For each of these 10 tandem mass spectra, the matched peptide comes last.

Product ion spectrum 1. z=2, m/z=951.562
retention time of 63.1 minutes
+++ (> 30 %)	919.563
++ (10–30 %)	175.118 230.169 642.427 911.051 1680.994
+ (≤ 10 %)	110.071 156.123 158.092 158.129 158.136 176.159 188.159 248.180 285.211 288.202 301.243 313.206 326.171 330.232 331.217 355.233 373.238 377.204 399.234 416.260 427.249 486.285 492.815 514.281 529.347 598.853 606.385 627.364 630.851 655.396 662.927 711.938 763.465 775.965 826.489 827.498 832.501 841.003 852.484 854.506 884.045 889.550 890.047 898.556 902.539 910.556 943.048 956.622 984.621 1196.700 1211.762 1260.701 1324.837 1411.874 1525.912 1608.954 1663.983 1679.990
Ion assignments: y1-NH3 at 158.092; y1 at 175.118; cleaved tag at 230.169; y2 at 288.202; PDL internal at 326.171; LIQ internal at 355.233; b1 at 377.204; y3-NH3 at 399.234; y3 at 416.260; b2-CH4SO at 427.249; b3-CH4SO at 514.281; y4 at 529.347; y8^2 at 606.385; b4-CH4SO at 627.364; b7^2 at 630.851; y5 at 642.427; y9^2 at 662.927; y11^2 at 763.465; y7 at 854.506; prec-CH4SO^2 at 919.563; prec-NH3^2 at 943.048; b5-CH4SO at 984.621; b7-CH4SO at 1196.700; y8 at 1211.762; b7 at 1260.701; y9 at 1324.837; y10 at 1411.874; y11 at 1525.912
Possible identities:
  [TMT6plex]-M[Oxidation]NSIK[TMT6plex]PDLIQLR: confident
Modifications: a TMT 6/10/11-plex tag on the N-terminus, oxidation on M1 and a TMT 6/10/11-plex tag on K5
Theoretical neutral mass: 1901.1174 Da

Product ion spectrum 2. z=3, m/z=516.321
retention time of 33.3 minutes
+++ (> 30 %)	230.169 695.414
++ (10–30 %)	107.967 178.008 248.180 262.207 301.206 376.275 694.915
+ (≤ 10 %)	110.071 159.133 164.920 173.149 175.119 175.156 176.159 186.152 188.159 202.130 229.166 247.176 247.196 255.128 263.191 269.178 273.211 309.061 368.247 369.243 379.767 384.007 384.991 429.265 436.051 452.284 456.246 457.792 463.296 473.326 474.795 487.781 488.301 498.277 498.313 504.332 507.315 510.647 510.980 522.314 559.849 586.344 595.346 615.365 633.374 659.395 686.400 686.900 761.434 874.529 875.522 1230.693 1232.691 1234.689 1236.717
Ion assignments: cleaved tag at 230.169; a1 at 273.211; b1 at 301.206; y1 at 376.275; b2 at 429.265; b4^2 at 457.792; y2 at 504.332; prec-NH3^3 at 510.647; prec-NH3^3+i at 510.980; b5^2 at 522.314; y5^2 at 559.849; b6^2 at 586.344; y3-H2O at 615.365; y3 at 633.374; y4 at 761.434
Possible identities:
  [TMT6plex]-AQK[TMT6plex]QEQK[TMT6plex]: probable
Modifications: a TMT 6/10/11-plex tag on the N-terminus, a TMT 6/10/11-plex tag on K3 and a TMT 6/10/11-plex tag on K7
Theoretical neutral mass: 1545.9447 Da

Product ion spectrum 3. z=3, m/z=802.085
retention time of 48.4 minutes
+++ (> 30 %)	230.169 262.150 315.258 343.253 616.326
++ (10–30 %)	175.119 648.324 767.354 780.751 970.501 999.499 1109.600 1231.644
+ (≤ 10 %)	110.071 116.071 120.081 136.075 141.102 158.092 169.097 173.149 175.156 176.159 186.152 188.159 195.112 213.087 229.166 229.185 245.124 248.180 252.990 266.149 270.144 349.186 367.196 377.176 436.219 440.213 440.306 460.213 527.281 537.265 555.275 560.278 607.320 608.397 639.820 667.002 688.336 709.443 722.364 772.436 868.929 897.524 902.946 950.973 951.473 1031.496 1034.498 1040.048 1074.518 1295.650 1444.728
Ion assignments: PA-CO internal at 141.102; y1-NH3 at 158.092; PA internal at 169.097; y1 at 175.119; PP internal at 195.112; PD internal at 213.087; cleaved tag at 230.169; y2-NH3 at 245.124; y2 at 262.150; PPA internal at 266.149; PAT internal at 270.144; a1 at 315.258; b1 at 343.253; PPAT internal at 367.196; y3 at 377.176; b2 at 440.306; y4-CH4SO at 460.213; PPATST internal at 555.275; b4 at 608.397; y9-CH4SO^2 at 616.326; y9^2 at 648.324; b5 at 709.443; PSK[TMT6plex]TE internal at 772.436; prec-CH4SO^3 at 780.751; b7 at 897.524; y17-CH4SO^2 at 999.499; y17^2 at 1031.496; b9 at 1109.600; y9-CH4SO at 1231.644; y9 at 1295.650
Possible identities:
  [TMT6plex]-LPPATSTPDPSK[TMT6plex]TEM[Oxidation]DSR: confident
Modifications: a TMT 6/10/11-plex tag on the N-terminus, a TMT 6/10/11-plex tag on K12 and oxidation on M15
Theoretical neutral mass: 2403.2357 Da

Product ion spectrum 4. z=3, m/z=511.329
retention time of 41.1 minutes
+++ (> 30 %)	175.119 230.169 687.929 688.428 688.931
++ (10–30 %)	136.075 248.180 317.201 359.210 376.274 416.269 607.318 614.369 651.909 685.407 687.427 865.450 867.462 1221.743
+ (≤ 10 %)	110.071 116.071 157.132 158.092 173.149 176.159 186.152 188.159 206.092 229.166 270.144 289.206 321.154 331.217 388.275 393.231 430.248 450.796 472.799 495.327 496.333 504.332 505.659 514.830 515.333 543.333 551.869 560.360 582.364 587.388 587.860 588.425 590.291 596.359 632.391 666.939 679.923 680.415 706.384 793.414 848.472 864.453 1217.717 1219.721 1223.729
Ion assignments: cleaved tag at 230.169; a1 at 331.217; b1 at 359.210; y1 at 376.274; b2 at 430.248; b4^2 at 450.796; y4^2 at 495.327; y2 at 504.332; prec-NH3^3 at 505.659; b5^2 at 514.830; a3 at 515.333; b3 at 543.333; y5^2 at 551.869; y6^2 at 587.388; y3 at 632.391
Possible identities:
  [TMT6plex]-EALK[TMT6plex]QQK[TMT6plex]: probable
Modifications: a TMT 6/10/11-plex tag on the N-terminus, a TMT 6/10/11-plex tag on K4 and a TMT 6/10/11-plex tag on K7
Theoretical neutral mass: 1530.9702 Da

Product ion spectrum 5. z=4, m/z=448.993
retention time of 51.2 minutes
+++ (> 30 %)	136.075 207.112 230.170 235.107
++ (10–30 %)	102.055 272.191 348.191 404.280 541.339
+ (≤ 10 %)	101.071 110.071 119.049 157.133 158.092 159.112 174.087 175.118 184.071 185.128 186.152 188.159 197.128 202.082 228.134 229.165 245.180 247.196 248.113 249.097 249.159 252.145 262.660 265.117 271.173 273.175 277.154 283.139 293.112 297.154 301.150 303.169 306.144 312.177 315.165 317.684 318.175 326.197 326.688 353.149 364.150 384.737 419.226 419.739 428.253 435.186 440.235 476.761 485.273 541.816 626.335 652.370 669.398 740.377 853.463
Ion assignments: imm Q at 101.071; imm E at 102.055; imm H at 110.071; imm Y at 136.075; y1-NH3 at 158.092; y1 at 175.118; cleaved tag at 230.170; NSV-H2O internal at 283.139; LNS-H2O internal at 297.154; NSV internal at 301.150; y2 at 312.177; LNS internal at 315.165; YIA internal at 348.191; AYE internal at 364.150; y3 at 440.235; y5 at 626.335; y6 at 740.377; y7 at 853.463
Possible identities:
  [TMT6plex]-AYIAYELNSVQHR: probable
Modifications: a TMT 6/10/11-plex tag on the N-terminus
Theoretical neutral mass: 1791.9471 Da

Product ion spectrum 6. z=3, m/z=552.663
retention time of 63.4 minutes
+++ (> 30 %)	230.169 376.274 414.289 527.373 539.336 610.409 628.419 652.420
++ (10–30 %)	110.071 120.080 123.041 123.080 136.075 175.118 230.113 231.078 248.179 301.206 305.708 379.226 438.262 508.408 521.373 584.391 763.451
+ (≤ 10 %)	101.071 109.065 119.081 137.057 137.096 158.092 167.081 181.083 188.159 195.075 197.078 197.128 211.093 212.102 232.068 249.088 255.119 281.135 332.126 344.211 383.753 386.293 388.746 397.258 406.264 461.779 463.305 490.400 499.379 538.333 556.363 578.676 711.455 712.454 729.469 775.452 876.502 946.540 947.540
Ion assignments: imm Q at 101.071; imm Y at 136.075; TQ-H2O internal at 212.102; TQ internal at 230.113; cleaved tag at 230.169; TM[Oxidation]-H2O internal at 231.078; TM[Oxidation] internal at 249.088; b1 at 301.206; y1 at 376.274; a2 at 386.293; b2 at 414.289; a3 at 499.379; b3 at 527.373; y2 at 539.336; b4-H2O at 610.409; b4 at 628.419; y3 at 652.420; b5-CH4SO at 711.455; y4-NH3 at 763.451; b5 at 775.452; b6 at 876.502
Possible identities:
  [TMT6plex]-AILTM[Oxidation]TQLYK[TMT6plex]: confident
Modifications: a TMT 6/10/11-plex tag on the N-terminus, oxidation on M5 and a TMT 6/10/11-plex tag on K10
Theoretical neutral mass: 1654.9734 Da

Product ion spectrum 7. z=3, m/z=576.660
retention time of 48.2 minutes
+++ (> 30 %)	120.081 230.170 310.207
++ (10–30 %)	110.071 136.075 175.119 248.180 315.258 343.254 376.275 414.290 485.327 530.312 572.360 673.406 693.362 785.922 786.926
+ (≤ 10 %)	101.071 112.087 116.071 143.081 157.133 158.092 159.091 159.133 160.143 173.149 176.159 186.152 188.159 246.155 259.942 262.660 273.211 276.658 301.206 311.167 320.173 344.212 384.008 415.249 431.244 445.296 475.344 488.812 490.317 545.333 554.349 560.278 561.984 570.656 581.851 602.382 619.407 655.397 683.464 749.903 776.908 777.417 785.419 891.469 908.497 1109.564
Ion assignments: imm R-NH3 at 112.087; imm F at 120.081; y1-NH3 at 158.092; y1 at 175.119; cleaved tag at 230.170; y3^2 at 310.207; a1 at 315.258; b1 at 343.254; b2 at 414.290; b3 at 485.327; b4-H2O at 554.349; prec-H2O^3 at 570.656; b4 at 572.360; y3-NH3 at 602.382; y3 at 619.407; b5-H2O at 655.397; b5 at 673.406; y11^2 at 693.362; y6-NH3 at 891.469; y6 at 908.497; b9 at 1109.564
Possible identities:
  [TMT6plex]-IAASTFSSDSK[TMT6plex]R: confident
Modifications: a TMT 6/10/11-plex tag on the N-terminus and a TMT 6/10/11-plex tag on K11
Theoretical neutral mass: 1726.9619 Da

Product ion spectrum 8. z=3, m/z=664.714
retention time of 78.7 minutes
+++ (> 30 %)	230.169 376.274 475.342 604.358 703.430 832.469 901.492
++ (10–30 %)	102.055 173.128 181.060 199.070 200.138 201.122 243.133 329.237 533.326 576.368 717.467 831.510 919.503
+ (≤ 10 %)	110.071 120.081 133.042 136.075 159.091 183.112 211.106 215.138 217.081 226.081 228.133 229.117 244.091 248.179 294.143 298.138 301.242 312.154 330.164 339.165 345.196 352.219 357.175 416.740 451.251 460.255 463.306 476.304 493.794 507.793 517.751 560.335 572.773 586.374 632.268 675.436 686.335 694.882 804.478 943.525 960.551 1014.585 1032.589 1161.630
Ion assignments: imm E at 102.055; imm F at 120.081; SL-CO internal at 173.128; SL-H2O internal at 183.112; ES-H2O internal at 199.070; NL-CO internal at 200.138; SL internal at 201.122; VE-H2O internal at 211.106; LE-CO internal at 215.138; ES internal at 217.081; EN-H2O internal at 226.081; NL internal at 228.133; VE internal at 229.117; cleaved tag at 230.169; LE internal at 243.133; EN internal at 244.091; a1 at 301.242; ESL-H2O internal at 312.154; b1 at 329.237; ESL internal at 330.164; LEN-H2O internal at 339.165; LEN internal at 357.175; y1 at 376.274; y2 at 475.342; b2 at 476.304; b3 at 533.326; a4 at 576.368; y3-H2O at 586.374; b4 at 604.358; a5 at 675.436; b5 at 703.430; y4 at 717.467; a6 at 804.478; y5 at 831.510; b6 at 832.469; b7-H2O at 901.492; b7 at 919.503; y6-NH3 at 943.525; y6 at 960.551; b8-H2O at 1014.585; b8 at 1032.589; b9 at 1161.630
Possible identities:
  [TMT6plex]-VFGAVESLENLEVK[TMT6plex]: confident
Modifications: a TMT 6/10/11-plex tag on the N-terminus and a TMT 6/10/11-plex tag on K14
Theoretical neutral mass: 1991.1345 Da

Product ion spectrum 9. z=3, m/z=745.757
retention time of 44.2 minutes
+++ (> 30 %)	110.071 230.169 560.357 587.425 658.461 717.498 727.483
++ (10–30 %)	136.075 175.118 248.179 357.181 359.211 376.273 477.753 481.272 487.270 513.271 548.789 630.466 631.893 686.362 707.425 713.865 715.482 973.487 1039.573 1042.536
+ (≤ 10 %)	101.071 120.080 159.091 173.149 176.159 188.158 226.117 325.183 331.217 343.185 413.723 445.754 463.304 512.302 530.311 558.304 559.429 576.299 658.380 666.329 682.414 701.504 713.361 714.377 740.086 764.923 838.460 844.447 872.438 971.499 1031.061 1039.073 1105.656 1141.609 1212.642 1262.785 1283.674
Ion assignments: imm Q at 101.071; imm F at 120.080; imm W at 159.091; cleaved tag at 230.169; a1 at 331.217; b1 at 359.211; y1 at 376.273; y2 at 463.304; b2 at 487.270; a3 at 530.311; b3 at 558.304; y3 at 560.357; y7^2 at 631.893; y8^2 at 682.414; b4 at 686.362; y4 at 707.425; prec-NH3^3 at 740.086; b9^2 at 764.923; b10^2 at 838.460; a5 at 844.447; b5 at 872.438; b6 at 973.487; y7 at 1262.785
Possible identities:
  [TMT6plex]-EQAQWTPTK[TMT6plex]FPSK[TMT6plex]: confident
Modifications: a TMT 6/10/11-plex tag on the N-terminus, a TMT 6/10/11-plex tag on K9 and a TMT 6/10/11-plex tag on K13
Theoretical neutral mass: 2234.2668 Da

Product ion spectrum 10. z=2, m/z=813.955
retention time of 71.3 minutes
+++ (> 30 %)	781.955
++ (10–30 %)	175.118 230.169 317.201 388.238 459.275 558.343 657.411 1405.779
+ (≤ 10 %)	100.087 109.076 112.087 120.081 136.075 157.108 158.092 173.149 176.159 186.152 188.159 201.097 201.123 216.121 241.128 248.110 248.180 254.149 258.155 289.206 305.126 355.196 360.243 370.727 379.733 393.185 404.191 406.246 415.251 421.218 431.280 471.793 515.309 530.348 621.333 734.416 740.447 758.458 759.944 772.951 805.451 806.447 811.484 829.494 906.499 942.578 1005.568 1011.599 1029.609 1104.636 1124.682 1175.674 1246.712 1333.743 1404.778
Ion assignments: imm R-NH3 at 112.087; imm Y at 136.075; y1-H2O at 157.108; y1-NH3 at 158.092; y1 at 175.118; cleaved tag at 230.169; y2-CH4SO at 258.155; a1 at 289.206; y2-NH3 at 305.126; b1 at 317.201; a2 at 360.243; b2 at 388.238; y3-CH4SO at 421.218; a3 at 431.280; b3 at 459.275; a4 at 530.348; b4 at 558.343; y5-CH4SO at 621.333; b5 at 657.411; y6-CH4SO at 734.416; b6-H2O at 740.447; b6 at 758.458; prec-CH4SO^2 at 781.955; y7-CH4SO at 805.451; b7-H2O at 811.484; b7 at 829.494; y8-CH4SO at 906.499; b8 at 942.578; y9-CH4SO at 1005.568; b9-H2O at 1011.599; b9 at 1029.609; y10-CH4SO at 1104.636; b10-H2O at 1124.682; y11-CH4SO at 1175.674; y12-CH4SO at 1246.712
Possible identities:
  [TMT6plex]-SAAVVTAISLYM[Oxidation]R: confident
Modifications: a TMT 6/10/11-plex tag on the N-terminus and oxidation on M12
Theoretical neutral mass: 1625.9014 Da

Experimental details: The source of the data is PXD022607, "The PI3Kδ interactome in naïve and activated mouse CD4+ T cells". Species of origin: Mus musculus. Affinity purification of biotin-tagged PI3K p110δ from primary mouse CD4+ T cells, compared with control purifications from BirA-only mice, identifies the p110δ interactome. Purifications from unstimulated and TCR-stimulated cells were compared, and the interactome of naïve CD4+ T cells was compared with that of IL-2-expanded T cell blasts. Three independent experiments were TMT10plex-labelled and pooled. Conditions of this sample: material: CD4+ T cell blasts; extract: streptavidin affinity purification; mixed: p110δ-AviTag vs control pull-down, unstimulated vs TCR-stimulated. Protease used: trypsin. The instrument was Q Exactive Plus, and the fragmentation method was HCD.